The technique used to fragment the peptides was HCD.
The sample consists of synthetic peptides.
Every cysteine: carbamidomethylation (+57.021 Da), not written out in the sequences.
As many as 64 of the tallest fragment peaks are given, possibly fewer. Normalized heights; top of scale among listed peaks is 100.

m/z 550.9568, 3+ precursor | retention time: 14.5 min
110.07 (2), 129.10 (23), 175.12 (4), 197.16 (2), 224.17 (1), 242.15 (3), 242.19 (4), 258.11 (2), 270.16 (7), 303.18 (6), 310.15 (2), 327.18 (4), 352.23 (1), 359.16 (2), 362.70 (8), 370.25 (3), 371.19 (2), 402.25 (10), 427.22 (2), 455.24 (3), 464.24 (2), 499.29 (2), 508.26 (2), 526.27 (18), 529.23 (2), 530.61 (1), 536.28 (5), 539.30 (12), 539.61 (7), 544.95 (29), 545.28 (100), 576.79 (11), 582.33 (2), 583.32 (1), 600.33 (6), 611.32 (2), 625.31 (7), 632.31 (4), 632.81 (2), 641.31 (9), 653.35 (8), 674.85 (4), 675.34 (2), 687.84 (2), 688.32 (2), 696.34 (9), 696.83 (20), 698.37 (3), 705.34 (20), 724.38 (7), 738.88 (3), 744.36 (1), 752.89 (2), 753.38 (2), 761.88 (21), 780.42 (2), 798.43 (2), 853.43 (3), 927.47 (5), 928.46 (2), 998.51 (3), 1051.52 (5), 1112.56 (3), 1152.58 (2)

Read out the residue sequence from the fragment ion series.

From precursor m/z 550.9568 and charge 3+, the neutral mass comes to 1649.849 Da.

With water plus a proton (19.018) as the starting point, the y ladder from the C-terminus reads:
y1 175.12: +156.10 = R
y2 303.18: +128.06 = Q
y3 402.25: +99.07 = V
y4 539.30: +137.05 = H
y5 653.35: +114.05 = N
y6 724.38: +71.03 = A
y7 853.43: +129.05 = E
y9 1051.52: +198.09 = tentatively P + T, order unknown
y10 1152.58: +101.06 = T
From: last y ion; to: whole peptide (MH+); difference: 498.28 = residues left unassigned

With a proton (1.007) as the starting point, the b ladder from the N-terminus reads:
b2 242.19: +241.18 = tentatively K + L/I, order unknown
b3 370.25: +128.06 = Q
b4 499.29: +129.04 = E
b5 600.33: +101.04 = T
b7 798.43: +198.10 = tentatively P + T, order unknown
b8 927.47: +129.04 = E
b9 998.51: +71.04 = A
b10 1112.56: +114.05 = N

These steps get as far as [241.18 Da]QET[198.10 Da]EANHVQR, leaving the gaps open.

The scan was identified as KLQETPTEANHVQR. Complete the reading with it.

- KL: calculated 241.179, observed 241.18
- PT: calculated 198.100, observed 198.10
Whole peptide: calculated 1649.849 Da, measured 1649.849.

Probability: 99%
Identified fragments: imm. H (110.07), y1 (175.12), b2-H2O (224.17), internal LQ (242.15), b2 (242.19), internal QE (258.11), y4++ (270.16), y2 (303.18), y5++ (327.18), b3-H2O (352.23), internal QET (359.16), y6++ (362.70), b3 (370.25), internal LQE (371.19), y3 (402.25), y7++ (427.22), b8-H2O++ (455.24), b8++ (464.24), b4 (499.29), y13+++ (508.26), y9++ (526.27), y4 (539.30), p-H2O+++ (544.95), p-NH3+++ (545.28), y10++ (576.79), b5-H2O (582.33), b5-NH3 (583.32), b5 (600.33), b11++ (625.31), y11-H2O++ (632.31), y11-NH3++ (632.81), y11++ (641.31), y5 (653.35), b12++ (674.85), y12-H2O++ (696.34), y12-NH3++ (696.83), y12++ (705.34), y6 (724.38), b13++ (738.88), y13-H2O++ (752.89), y13-NH3++ (753.38), y13++ (761.88), b7-H2O (780.42), b7 (798.43), y7 (853.43), b8 (927.47), b9 (998.51), y9 (1051.52), b10 (1112.56), y10 (1152.58)